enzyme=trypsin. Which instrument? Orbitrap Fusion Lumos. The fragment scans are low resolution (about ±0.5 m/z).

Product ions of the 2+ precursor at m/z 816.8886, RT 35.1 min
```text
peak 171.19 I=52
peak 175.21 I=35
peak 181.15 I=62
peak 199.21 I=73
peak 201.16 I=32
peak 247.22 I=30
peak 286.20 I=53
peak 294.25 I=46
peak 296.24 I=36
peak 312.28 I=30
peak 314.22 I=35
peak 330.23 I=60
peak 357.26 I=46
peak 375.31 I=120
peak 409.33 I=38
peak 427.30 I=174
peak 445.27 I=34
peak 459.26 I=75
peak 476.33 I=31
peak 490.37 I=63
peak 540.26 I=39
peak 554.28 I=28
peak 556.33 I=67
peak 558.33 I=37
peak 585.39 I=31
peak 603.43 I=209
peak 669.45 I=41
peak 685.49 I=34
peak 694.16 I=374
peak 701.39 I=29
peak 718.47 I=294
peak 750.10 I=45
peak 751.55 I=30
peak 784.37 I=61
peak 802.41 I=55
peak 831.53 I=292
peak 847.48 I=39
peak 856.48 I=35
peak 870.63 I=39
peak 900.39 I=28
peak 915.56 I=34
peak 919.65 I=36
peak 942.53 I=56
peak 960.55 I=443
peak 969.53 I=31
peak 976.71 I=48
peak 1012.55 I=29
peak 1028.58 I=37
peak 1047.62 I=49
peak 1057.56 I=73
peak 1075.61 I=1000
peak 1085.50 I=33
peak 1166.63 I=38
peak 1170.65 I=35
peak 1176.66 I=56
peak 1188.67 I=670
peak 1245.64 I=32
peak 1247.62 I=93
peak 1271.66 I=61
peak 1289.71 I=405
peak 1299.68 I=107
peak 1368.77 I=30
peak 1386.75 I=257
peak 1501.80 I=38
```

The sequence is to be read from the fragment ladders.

The precursor ion (m/z 816.8886, charge 2+) has a neutral mass of 1631.763 Da.

y ladder as read from the C-terminus, with water plus a proton (19.018) as the base:
y1 175.21: +156.19 = R
y3 375.31: +200.10 = a gap that may be A + E, or L/I + S, or T + V (this step gives no order)
y4 490.37: +115.06 = D
y5 603.43: +113.06 = L/I
y6 718.47: +115.04 = D
y7 831.53: +113.06 = L/I
y8 960.55: +129.02 = E
y9 1075.61: +115.06 = D
y10 1188.67: +113.06 = L/I
y11 1289.71: +101.04 = T
y12 1386.75: +97.04 = P
y13 1501.80: +115.05 = D
End of the y ladder to MH+: 130.97 = M

Start at 1.007 (a proton) and follow the b series from the N-terminus:
b2 247.22: +246.21 = a gap that may be D + M, or F + V, or M(+15.99) + V (this step gives no order)
b4 445.27: +198.05 = a gap that may be P + T, or V + V (this step gives no order)
b5 558.33: +113.06 = L/I
b7 802.41: +244.08 = a gap that may be D + E, or F + P, or L/I + M, or M(+15.99) + P (this step gives no order)
b8 915.56: +113.15 = L/I

The steps fix MDPTLDELDLD<200.10>R, where a mass stands for residues that they leave open. L = Leu or Ile.

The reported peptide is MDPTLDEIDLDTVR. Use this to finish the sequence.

The gap of 200.10 is TV, calculated 200.116.
Calculated mass 1631.771 Da; observed 1631.763 Da.

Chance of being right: 90%
Fragment ions: 175.21 y1, 247.22 b2, 357.26 y3-H2O, 375.31 y3, 427.30 b4-H2O, 445.27 b4, 490.37 y4, 540.26 b5-H2O, 558.33 b5, 585.39 y5-H2O, 603.43 y5, 694.16 y12++, 701.39 y6-NH3, 718.47 y6, 751.55 y13++, 784.37 b7-H2O, 802.41 b7, 831.53 y7, 915.56 b8, 942.53 y8-H2O, 960.55 y8, 1012.55 b9-H2O, 1057.56 y9-H2O, 1075.61 y9, 1170.65 y10-H2O, 1188.67 y10, 1271.66 y11-H2O, 1289.71 y11, 1368.77 y12-H2O, 1386.75 y12, 1501.80 y13